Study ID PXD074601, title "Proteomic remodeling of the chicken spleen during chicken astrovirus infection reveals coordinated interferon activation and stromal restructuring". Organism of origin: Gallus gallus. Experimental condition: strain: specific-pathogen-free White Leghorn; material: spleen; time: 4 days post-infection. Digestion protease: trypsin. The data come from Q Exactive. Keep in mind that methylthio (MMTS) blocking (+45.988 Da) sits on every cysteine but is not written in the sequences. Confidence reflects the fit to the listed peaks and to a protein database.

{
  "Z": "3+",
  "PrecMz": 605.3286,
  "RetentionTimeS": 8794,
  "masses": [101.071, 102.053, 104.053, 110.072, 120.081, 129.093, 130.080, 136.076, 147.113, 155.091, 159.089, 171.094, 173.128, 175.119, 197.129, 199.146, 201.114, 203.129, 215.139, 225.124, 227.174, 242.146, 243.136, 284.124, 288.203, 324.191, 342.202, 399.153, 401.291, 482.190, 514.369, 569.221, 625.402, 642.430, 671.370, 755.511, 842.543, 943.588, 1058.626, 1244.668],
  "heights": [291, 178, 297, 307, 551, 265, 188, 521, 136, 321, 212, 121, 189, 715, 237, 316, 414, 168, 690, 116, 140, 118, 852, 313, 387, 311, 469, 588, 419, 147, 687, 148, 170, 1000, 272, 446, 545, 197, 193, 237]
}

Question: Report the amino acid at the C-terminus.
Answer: The residue is arginine (R).

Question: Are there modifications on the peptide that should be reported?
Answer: No, there is none to report.

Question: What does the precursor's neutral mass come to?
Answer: Neutral mass = 3 × (m/z − 1.00728) = 1812.964 Da.

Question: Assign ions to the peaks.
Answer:
175.119,y1 +R
288.203,y2 +L
401.291,y3 +L
514.369,y4 +L
642.430,y5 +Q
755.511,y6 +L
842.543,y7 +S
943.588,y8 +T
1058.626,y9 +D
1244.668,y11 +GE
671.370,y12++ +P
243.136,b2 +EL
342.202,b3 +V
625.402,y5-NH3
225.124,b2-H2O
324.191,b3-H2O
102.053,a1
215.139,a2
227.174,int. LL
284.124,int. PGE
399.153,int. PGED
101.071,imm(Q)
104.053,imm(M)

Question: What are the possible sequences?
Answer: ELVMPGEDTSLQLLLR
Assignment confidence: almost certain, 99%

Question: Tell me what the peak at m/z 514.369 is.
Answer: What appears at m/z 514.369 is y4, namely the last 4 residues (LLLR), charge 1+.